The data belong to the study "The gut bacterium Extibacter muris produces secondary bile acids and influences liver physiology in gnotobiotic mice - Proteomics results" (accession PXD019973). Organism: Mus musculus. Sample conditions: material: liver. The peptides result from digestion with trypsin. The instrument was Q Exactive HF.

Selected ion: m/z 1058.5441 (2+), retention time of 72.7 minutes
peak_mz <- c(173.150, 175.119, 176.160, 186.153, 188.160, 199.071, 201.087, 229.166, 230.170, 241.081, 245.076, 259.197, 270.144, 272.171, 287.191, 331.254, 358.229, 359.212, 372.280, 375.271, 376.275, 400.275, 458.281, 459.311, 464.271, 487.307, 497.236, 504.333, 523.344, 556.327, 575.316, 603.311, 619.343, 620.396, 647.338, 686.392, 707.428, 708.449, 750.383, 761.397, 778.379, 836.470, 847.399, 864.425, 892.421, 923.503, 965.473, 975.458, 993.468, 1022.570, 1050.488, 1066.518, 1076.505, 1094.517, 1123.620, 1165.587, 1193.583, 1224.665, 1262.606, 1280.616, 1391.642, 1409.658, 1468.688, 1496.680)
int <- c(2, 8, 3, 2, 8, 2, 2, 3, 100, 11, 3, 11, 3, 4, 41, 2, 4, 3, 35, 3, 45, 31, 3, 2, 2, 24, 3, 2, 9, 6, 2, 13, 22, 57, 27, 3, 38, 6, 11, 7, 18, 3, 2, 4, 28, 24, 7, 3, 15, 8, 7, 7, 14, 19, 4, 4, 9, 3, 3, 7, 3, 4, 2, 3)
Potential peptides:
  (tmt)-GISC(cam)MNTTVSESPFK(tmt): 99%
Mods: a TMT 6/10/11-plex tag on the N-terminus, carbamidomethylation on C4 and a TMT 6/10/11-plex tag on K15; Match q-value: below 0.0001; Protein: Inorganic pyrophosphatase (Ppa1, Q9D819); Order taken from the database: none
Explained peaks: y1 +K(tmt) 376.275, y2 +F 523.344, y3 +P 620.396, y4 +S 707.428, y5 +E 836.470, y6 +S 923.503, y7 +V 1022.570, y8 +T 1123.620, y9 +T 1224.665, b1 +(tmt)-G 287.191, b2 +I 400.275, b3 +S 487.307, b4 +C(cam) 647.338, b5 +M 778.379, b6 +N 892.421, b7 +T 993.468, b8 +T 1094.517, b9 +V 1193.583, b10 +S 1280.616, b11 +E 1409.658, b12 +S 1496.680, b7-H2O 975.458, b8-H2O 1076.505, b10-H2O 1262.606, b11-H2O 1391.642, a1 259.197, a2 372.280, a3 459.311, a4 619.343, a5 750.383, a6 864.425, a7 965.473, a8 1066.518, a9 1165.587, a12 1468.688, cleaved tag 230.170